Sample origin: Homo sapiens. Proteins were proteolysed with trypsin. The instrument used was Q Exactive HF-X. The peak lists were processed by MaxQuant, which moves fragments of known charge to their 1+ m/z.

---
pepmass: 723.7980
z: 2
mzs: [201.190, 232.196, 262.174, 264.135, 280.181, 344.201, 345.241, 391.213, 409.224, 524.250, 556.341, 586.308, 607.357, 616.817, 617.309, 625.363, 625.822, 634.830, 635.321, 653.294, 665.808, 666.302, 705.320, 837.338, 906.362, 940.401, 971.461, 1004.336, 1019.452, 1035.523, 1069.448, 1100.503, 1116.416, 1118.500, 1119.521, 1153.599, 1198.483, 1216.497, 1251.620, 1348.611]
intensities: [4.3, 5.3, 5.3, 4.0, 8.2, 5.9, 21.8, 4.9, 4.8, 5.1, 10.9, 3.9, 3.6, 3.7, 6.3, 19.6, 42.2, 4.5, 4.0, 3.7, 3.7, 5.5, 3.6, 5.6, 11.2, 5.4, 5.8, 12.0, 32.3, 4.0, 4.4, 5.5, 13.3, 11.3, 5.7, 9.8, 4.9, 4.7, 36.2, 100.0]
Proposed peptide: K[+4.0251]VLS[+79.9663]DS[+79.9663]EDEEK[+4.0251] (confidence 0.99)
Modifications: a SILAC label on K1, phosphorylation on S4, phosphorylation on S6 and a SILAC label on K11 | Calculated monoisotopic mass: 1445.5816 Da | Mass error: -0.1 ppm | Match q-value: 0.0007 | Source protein: PH-interacting protein (PHIP, Q8WWQ0) | Position in protein: 1278-1288 | Organism: Homo sapiens
Peak identities: 232.20 b(2) | 280.18 y(2) | 391.21 y(3)-H2O | 409.22 y(3) | 524.25 y(4) | 653.29 y(5) | 837.34 y(7)-H3PO4 | 940.40 b(8)-H3PO4 | 1004.34 y(8)-H3PO4 | 1069.45 b(9)-H3PO4 | 1198.48 b(10)-H3PO4 | 1216.50 y(10)-H3PO4